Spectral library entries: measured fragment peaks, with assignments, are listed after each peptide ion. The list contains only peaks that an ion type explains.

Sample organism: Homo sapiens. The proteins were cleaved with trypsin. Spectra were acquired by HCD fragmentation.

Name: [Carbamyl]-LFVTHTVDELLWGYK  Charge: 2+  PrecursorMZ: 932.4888
129.102 <44> [a(1)], 136.076 <33> [imm. Y], 147.113 <35> [y(1)],
157.098 <32> [b(1)], 159.092 <28> [imm. W], 201.124 <27> [internal-VT],
239.115 <12> [internal-TH], 304.166 <92> [b(2)], 310.176 <25> [y(2)],
367.197 <75> [y(3)], 403.235 <31> [b(3)], 504.285 <24> [b(4)],
553.277 <84> [y(4)], 666.362 <22> [y(5)], 680.850 <34> [y(11)++],
722.370 <29> [y(12)-H2O++], 779.449 <19> [y(6)], 823.445 <13> [b(7)-H2O],
854.451 <33> [y(14)++], 890.482 <19> [y(7)-H2O], 908.489 <31> [y(7)],
923.488 <44> [precursor-H2O++], 923.974 <38> [precursor-NH3++], 956.485 <27> [b(8)],
1023.507 <44> [y(8)], 1085.537 <33> [b(9)], 1122.587 <59> [y(9)],
1198.605 <43> [b(10)], 1223.626 <97> [y(10)], 1293.688 <12> [b(11)-H2O],
1311.695 <33> [b(11)], 1360.687 <56> [y(11)], 1461.722 <100> [y(12)]
Match confidence: secure, 99%

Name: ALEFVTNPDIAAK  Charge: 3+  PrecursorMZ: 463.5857
102.055 <7> [imm. E], 120.081 <65> [imm. F], 129.102 <13> [y(1)-H2O],
130.086 <14> [y(1)-NH3], 147.112 <41> [y(1)], 157.133 <100> [a(2)],
185.128 <46> [b(2)], 213.086 <25> [internal-PD], 216.097 <10> [internal-TN],
218.147 <7> [y(2)], 243.133 <10> [internal-LE], 249.122 <12> [internal-EF-CO],
259.106 <11> [internal-EF-H2O], 277.116 <24> [internal-EF], 289.185 <30> [y(3)],
307.677 <42> [y(6)++], 314.171 <10> [b(3)], 326.171 <7> [internal-PDI],
402.269 <16> [y(4)], 433.242 <9> [a(4)], 461.236 <8> [b(4)],
517.293 <14> [y(5)], 614.349 <85> [y(6)], 829.434 <11> [y(8)]
Match confidence: secure, 99%